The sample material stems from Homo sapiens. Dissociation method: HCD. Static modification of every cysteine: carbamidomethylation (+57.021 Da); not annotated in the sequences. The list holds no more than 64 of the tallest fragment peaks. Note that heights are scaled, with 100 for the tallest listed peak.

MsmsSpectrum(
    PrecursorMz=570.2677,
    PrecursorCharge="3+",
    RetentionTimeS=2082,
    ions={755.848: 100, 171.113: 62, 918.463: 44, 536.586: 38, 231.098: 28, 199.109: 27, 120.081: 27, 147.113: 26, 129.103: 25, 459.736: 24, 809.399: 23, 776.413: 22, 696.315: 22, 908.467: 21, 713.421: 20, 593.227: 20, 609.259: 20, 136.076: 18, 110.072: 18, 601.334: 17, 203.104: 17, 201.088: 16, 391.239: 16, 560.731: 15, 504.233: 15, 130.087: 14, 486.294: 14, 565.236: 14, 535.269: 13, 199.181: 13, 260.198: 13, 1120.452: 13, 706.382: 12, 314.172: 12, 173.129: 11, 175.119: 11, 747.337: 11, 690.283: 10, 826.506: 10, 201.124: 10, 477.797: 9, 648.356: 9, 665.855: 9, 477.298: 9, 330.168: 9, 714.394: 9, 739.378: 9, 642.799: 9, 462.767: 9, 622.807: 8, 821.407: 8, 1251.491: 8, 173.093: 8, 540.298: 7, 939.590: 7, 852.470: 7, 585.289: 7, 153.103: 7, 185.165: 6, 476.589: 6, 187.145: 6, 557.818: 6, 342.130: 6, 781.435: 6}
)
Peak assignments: 147.113 -> y1; 260.198 -> y2; 391.239 -> y3; 706.382 -> y6; 821.407 -> y7; 918.463 -> y8; 459.736 -> y8^2; 585.289 -> y10^2; 642.799 -> y11^2; 755.848 -> y13^2; 504.233 -> y13^3; 536.586 -> y14^3; 199.109 -> b2; 129.103 -> y1-H2O; 130.087 -> y1-NH3; 747.337 -> y13-NH3^2; 171.113 -> a2; 342.130 -> int(PED); 690.283 -> int(PPEDNH); 110.072 -> imm(H)
Peptide candidates:
- TPPEDNHPDLSDMLK | confident
Chemical formula: C72H113N19O27S; Monoisotopic mass: 1707.7774 Da; Error: +2.3 ppm; Share of listed intensity explained: 46%; Source protein: N-acetyllactosaminide beta-1,3-N-acetylglucosaminyltransferase 2 (B3GNT2, Q9NY97); Protein's organism: Homo sapiens